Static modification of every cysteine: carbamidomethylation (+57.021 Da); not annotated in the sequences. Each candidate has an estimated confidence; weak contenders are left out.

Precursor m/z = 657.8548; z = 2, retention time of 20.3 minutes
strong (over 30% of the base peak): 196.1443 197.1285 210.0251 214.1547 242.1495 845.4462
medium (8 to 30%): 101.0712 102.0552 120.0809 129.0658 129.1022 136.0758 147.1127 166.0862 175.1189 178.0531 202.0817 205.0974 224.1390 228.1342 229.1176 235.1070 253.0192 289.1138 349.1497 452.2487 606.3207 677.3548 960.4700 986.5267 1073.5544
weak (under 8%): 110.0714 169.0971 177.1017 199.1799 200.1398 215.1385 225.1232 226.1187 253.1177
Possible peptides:
1. QILDPAASVTGSR (0.99)
Theoretical neutral mass: 1313.6939 Da
Precursor mass error: +0.9 ppm
Share of listed intensity explained: 53%
Backbone bonds with an ion: 6 of 12
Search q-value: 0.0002
Source protein: Proliferation marker protein Ki-67 (MKI67, P46013)
Residues: 2531-2543
Species: Homo sapiens
Neutral mass: 1313.695 Da
Labelled peaks: 101.0712 (a1); 169.0971 (PA internal); 175.1189 (y1); 214.1547 (a2); 224.1390 (b2-H2O); 225.1232 (b2-NH3); 229.1176 (LD internal); 242.1495 (b2); 452.2487 (b4-H2O); 606.3207 (y6); 677.3548 (y7); 845.4462 (y9); 960.4700 (y10); 1073.5544 (y11)

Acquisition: organism=Homo sapiens. Recorded for this sample: strain: HEK293T; material: cell lysate; genotype: transient expression of GFP; treatment: GFP bait (control); medium: DMEM with 10% fetal bovine serum; extract: GFP-Trap pulldown. Enzyme: trypsin. The instrument was Orbitrap Fusion Lumos, and the fragmentation method was HCD.